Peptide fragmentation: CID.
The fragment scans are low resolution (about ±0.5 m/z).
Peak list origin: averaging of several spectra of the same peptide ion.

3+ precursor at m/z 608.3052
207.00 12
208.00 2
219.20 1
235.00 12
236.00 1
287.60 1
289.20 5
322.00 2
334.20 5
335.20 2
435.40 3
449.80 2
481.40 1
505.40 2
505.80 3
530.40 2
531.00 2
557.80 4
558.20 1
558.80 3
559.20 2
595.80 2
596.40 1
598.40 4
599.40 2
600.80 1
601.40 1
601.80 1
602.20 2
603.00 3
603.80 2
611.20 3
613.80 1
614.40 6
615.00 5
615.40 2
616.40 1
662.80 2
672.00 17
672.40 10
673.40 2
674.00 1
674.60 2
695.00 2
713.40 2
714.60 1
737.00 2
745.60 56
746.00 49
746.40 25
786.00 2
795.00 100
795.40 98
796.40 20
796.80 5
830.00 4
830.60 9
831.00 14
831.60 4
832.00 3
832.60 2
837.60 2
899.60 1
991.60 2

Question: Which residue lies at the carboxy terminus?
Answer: Residue: arginine (R).

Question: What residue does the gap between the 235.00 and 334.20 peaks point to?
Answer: The distance between the peaks is 99.20, which fits the residue mass of valine (V), 99.07.

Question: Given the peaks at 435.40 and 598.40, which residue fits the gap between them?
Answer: gap=163.00; residue=tyrosine (Y); residue mass=163.06

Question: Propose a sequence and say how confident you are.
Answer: YAVFDLSEGKDYLFR (very high)

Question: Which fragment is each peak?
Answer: 795.00 (y(13)++), 745.60 (y(12)++), 672.00 (y(11)++), 207.00 (a(2)+), 235.00 (b(2)+), 830.60 (y(14)++), 614.40 (y(10)++), 334.20 (b(3)+), 557.80 (y(9)++), 598.40 (y(4)+), 435.40 (y(3)+), 786.00 (y(13)-H2O++), 713.40 (y(5)+), 449.80 (y(7)++), 714.60 (y(5)+ isotope)

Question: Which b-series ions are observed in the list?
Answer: b2 and b3.

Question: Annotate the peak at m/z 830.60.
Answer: The peak at m/z 830.60 is assigned to y(14)++, which represents the last 14 residues (AVFDLSEGKDYLFR), charge 2+.

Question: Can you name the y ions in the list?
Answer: y3, y4, y5, y7, y9, y10, y11, y12, y13 and y14.

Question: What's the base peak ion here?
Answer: m/z: 795.00 | Ion: y(13)++ | Description: the last 13 residues (VFDLSEGKDYLFR), charge 2+